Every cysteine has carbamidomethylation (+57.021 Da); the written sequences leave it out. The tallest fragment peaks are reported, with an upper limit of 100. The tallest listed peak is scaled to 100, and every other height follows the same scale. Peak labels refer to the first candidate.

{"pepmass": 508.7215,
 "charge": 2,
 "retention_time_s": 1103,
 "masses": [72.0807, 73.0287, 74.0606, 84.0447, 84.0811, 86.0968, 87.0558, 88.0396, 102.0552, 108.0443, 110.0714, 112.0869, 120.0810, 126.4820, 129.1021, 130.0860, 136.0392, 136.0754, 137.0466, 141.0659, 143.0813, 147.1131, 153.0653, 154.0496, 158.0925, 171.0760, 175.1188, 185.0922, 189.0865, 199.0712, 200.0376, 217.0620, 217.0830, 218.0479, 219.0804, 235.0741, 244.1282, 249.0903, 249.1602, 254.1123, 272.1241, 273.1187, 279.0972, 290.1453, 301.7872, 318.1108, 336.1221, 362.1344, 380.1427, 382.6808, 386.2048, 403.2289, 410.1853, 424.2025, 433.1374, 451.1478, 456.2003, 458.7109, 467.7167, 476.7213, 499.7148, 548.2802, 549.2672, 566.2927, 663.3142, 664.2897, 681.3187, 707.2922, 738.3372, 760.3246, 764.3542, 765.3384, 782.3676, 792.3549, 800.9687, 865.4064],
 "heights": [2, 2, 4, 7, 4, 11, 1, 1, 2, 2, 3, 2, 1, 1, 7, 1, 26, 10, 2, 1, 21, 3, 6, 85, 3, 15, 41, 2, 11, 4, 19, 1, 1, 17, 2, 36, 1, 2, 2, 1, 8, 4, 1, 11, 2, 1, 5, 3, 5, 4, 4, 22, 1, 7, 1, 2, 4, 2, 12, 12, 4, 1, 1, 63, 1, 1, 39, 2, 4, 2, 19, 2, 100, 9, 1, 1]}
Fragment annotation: 74.0606 -> T immonium, 86.0968 -> L/I immonium, 88.0396 -> D immonium, 112.0869 -> R-NH3 immonium, 136.0754 -> Y immonium, 158.0925 -> y1-NH3, 171.0760 -> b2-CH4SO, 175.1188 -> y1, 189.0865 -> int. TD-CO, 199.0712 -> int. TD-H2O, 217.0620 -> b2-H2O, 217.0830 -> int. TD, 235.0741 -> b2, 249.0903 -> int. M(ox)T, 272.1241 -> b3-CH4SO, 273.1187 -> y2-NH3, 279.0972 -> int. DY, 290.1453 -> y2, 318.1108 -> b3-H2O, 336.1221 -> b3, 362.1344 -> int. TDY-H2O, 380.1427 -> int. TDY, 382.6808 -> y6-H2O^2+, 386.2048 -> y3-NH3, 403.2289 -> y3, 433.1374 -> b4-H2O, 451.1478 -> b4, 456.2003 -> y7-H2O^2+, 476.7213 -> parent-CH4SO^2+, 499.7148 -> parent-H2O^2+, 548.2802 -> y4-H2O, 549.2672 -> y4-NH3, 566.2927 -> y4, 663.3142 -> y5-H2O, 664.2897 -> y5-NH3, 681.3187 -> y5, 764.3542 -> y6-H2O, 765.3384 -> y6-NH3, 782.3676 -> y6, 865.4064 -> y7-CH4SO
First choice: SM(ox)TDYLDR [99%]
Modifications: oxidation on M2
Theoretical neutral mass: 1015.4281 Da
Error: +0.4 ppm
Explained intensity: 64%
Precursor neutral mass: 1015.428 Da
Order not shown by the fragments: S1-M2

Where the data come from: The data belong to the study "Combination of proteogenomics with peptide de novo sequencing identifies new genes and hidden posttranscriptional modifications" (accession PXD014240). Origin (species): Sordaria macrospora. The digest was prepared with trypsin.